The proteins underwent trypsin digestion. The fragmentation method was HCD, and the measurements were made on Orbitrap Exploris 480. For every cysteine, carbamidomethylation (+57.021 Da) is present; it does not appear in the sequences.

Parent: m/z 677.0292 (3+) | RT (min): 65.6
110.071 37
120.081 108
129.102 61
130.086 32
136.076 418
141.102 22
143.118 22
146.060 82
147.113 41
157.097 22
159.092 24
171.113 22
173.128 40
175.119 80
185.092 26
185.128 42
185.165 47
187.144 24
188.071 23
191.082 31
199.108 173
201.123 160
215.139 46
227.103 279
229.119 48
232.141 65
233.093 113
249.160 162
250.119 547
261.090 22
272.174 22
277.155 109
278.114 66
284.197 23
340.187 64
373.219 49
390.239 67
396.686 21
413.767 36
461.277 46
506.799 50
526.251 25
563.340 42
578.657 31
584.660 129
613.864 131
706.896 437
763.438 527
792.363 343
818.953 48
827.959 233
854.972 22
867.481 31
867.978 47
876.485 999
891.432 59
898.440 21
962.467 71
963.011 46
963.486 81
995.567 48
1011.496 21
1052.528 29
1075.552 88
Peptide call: NYPELGETLGEALIRPTR
Probability: 99%
Modifications: none
Backbone bonds with an ion: 10 of 17
Order not shown by the fragments: N1-Y2, G6-E7, G10-E11, A12-R15, P16-T17
Peak identities:
ion	m/z
immonium Y	136.076
internal LG-CO	143.118
internal LG	171.113
y1	175.119
internal AL	185.128
internal TL-CO	187.144
internal PT	199.108
internal TL	215.139
internal PE	227.103
a2	250.119
b2-NH3	261.090
b2	278.114
internal PEL	340.187
y3	373.219
y7 2+	413.767
y9 2+	506.799
internal PELGE	526.251
y10 2+	563.340
y16 3+	584.660
y11 2+	613.864
y13 2+	706.896
y14 2+	763.438
y15-H2O 2+	818.953
y15 2+	827.959
y16-H2O 2+	867.481
y16-NH3 2+	867.978
y16 2+	876.485
y9-NH3	995.567